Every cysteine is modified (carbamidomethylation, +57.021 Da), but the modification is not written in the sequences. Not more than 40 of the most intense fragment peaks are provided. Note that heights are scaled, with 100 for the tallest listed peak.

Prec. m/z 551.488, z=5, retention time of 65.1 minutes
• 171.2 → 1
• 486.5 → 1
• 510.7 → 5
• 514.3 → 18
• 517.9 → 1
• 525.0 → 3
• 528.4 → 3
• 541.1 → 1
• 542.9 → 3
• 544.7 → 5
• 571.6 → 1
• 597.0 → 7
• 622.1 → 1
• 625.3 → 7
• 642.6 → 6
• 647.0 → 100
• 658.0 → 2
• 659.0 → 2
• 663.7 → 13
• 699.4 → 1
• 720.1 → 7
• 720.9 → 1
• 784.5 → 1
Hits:
1. GLSLTDEDRKPWLTAVGSWLTDHR, probability 90%
Modified residues: none
Monoisotopic mass: 2752.3933 Da
Backbone bonds with an ion: 1 of 23
Protein match: Gluconokinase (H641_07322, U1EVU1)
Measured neutral mass: 2752.404 Da
Order taken from the database: G1-L20, T21-R24
Peaks accounted for: 528.4 is y4

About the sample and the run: Sample organism: Cutibacterium granulosum DSM 20700. The enzyme used for digestion was trypsin. Tandem mass spectra were obtained on Orbitrap Fusion Lumos by means of CID fragmentation. The fragment scans are low resolution (about ±0.5 m/z).